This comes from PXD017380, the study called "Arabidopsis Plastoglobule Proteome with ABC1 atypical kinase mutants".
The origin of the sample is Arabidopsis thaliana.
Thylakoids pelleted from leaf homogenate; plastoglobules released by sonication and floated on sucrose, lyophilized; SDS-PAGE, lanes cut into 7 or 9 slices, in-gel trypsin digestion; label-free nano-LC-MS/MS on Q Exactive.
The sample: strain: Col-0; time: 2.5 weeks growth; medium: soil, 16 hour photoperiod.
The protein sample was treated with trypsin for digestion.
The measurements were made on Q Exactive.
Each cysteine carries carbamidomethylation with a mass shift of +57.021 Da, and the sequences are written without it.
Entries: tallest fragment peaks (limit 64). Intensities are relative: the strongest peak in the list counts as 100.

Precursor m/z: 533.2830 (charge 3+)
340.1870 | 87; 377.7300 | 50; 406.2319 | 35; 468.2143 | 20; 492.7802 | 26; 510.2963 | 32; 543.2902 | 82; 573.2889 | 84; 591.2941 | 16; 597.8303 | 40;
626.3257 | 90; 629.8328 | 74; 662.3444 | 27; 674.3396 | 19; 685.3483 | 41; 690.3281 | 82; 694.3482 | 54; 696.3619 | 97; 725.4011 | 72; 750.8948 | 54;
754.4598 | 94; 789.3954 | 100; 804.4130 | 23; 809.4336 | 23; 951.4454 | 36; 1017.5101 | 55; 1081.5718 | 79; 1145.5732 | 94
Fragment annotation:
- y4, 406.23
- y5, 543.29
- y6, 690.33
- y7, 789.40
- y9, 1017.51
- y11, 1145.57
- y11²⁺, 573.29
- y12²⁺, 629.83
- y13²⁺, 694.35
- y14²⁺, 750.89
- b3, 340.19
- b5, 510.30
- b7, 696.36
- y6-CH4SO, 626.33
- y7-CH4SO, 725.40
- y11-CH4SO, 1081.57
- y12-CH4SO²⁺, 597.83
- y13-H2O²⁺, 685.35
Candidate sequences:
#1 PLELGADIVM(+15.99)HSATK 98%
Modifications: oxidation on M10; Chemical formula: C69H116N18O23S; Precursor error: +5.6 ppm; Backbone bonds with an ion: 11 of 14; Residues the ladder does not order: S12-K15